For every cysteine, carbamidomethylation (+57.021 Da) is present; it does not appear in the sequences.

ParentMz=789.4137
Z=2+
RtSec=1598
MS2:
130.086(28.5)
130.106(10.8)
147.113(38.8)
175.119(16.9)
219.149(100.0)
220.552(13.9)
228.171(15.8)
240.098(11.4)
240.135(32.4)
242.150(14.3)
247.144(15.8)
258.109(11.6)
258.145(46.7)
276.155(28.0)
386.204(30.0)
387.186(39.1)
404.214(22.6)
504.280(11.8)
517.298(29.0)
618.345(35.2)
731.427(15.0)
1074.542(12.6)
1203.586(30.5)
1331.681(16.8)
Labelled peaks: 147.113: y1+, 276.155: y2+, 404.214: y3+, 517.298: y4+, 618.345: y5+, 731.427: y6+, 1074.542: y9+, 1203.586: y10+, 1331.681: y11+, 247.144: b2+, 504.280: b4+, 130.086: y1-NH3+, 258.145: y2-H2O+, 386.204: y3-H2O+, 387.186: y3-NH3+, 219.149: a2+, 228.171: internal-VK, 240.098: internal-QE-H2O, 242.150: internal-LQ, 258.109: internal-QE
Peptide candidates:
1. FVKEDNNLTLQEK 0.99
PTMs: none; Mass error: +2.0 ppm; Precursor neutral mass: 1576.813 Da; Residues whose order the peaks leave open: F1-V2, D5-N7

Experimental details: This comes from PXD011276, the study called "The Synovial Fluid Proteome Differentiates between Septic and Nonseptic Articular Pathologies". Sample source (organism): Equus caballus. Conditions of this sample: material: synovial fluid; health: healthy; collection: post mortem, abattoir; extract: ProteoMiner low-abundance protein enrichment, on-bead tryptic digest. Peptides were generated by digestion with trypsin. Instrument | Q Exactive.